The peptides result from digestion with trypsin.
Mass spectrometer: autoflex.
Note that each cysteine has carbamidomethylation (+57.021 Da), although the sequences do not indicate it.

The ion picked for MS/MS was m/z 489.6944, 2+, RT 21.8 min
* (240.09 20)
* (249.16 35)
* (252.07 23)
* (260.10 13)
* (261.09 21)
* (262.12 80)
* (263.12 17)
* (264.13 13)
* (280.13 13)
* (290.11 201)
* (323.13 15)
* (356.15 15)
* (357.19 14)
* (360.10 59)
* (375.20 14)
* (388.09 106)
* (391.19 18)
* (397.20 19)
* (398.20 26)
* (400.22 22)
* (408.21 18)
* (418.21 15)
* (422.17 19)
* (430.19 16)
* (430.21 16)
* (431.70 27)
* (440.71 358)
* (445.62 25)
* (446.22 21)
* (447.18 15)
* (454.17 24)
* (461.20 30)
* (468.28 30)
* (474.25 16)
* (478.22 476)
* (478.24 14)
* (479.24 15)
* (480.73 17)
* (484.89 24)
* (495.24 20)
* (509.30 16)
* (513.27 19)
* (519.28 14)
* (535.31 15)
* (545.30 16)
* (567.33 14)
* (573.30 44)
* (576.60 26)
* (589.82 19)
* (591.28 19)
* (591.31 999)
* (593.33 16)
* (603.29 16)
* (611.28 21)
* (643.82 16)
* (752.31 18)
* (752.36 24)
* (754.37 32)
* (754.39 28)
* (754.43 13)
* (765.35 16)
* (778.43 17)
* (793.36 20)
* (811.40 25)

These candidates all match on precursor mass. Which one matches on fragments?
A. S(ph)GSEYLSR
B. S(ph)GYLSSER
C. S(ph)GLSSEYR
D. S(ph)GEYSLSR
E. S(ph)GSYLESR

The answer is B, S(ph)GYLSSER. A count of matched b and y ions gives 2 for A, 6 for B, 2 for C, 2 for D and 3 for E.

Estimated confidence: confident, 99%
Marked peaks: 290.11 -> b3-H3PO4, 360.10 -> a3, 388.09 -> b3, 391.19 -> y3, 397.20 -> y7-H2O++, 440.71 -> precursor-H3PO4++, 461.20 -> y4-NH3, 478.22 -> y4, 573.30 -> y5-H2O, 591.31 -> y5, 754.37 -> y6, 811.40 -> y7